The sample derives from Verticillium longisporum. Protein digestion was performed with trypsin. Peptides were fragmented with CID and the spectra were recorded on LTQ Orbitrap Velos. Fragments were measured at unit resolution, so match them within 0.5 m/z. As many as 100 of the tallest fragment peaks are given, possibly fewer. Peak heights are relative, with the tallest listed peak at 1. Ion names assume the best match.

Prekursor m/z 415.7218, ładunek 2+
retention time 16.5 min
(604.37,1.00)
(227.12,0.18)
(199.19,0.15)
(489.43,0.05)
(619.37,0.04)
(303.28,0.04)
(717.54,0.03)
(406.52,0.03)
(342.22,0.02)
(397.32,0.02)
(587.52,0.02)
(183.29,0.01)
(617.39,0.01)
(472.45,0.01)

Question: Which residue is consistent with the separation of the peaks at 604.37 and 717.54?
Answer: The peaks are 113.17 apart, matching leucine or isoleucine (L/I) with residue mass 113.08.

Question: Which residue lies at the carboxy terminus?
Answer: Arginine (R)

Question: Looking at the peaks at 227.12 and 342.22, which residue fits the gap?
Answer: They sit 115.10 apart, and that matches aspartate (D) (residue mass 115.03).

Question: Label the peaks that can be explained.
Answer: a2+ = 199.19; b2+ = 227.12; y3+ = 303.28; b3+ = 342.22; y5+ = 489.43; y6+ = 604.37; y7+ = 717.54

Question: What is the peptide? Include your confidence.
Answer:
1. IIDADGAR (0.99)

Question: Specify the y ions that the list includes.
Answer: y3, y5, y6 and y7.

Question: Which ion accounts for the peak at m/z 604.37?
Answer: Peak at m/z 604.37, assigned y6+: the last 6 residues (DADGAR), charge 1+.

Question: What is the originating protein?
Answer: endo-polygalacturonase (HYQ45_018038, A0A8I2Z206), residues 111 to 118 (other genes whose proteins hold it: 4).

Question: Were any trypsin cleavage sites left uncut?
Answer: Missed sites: 0.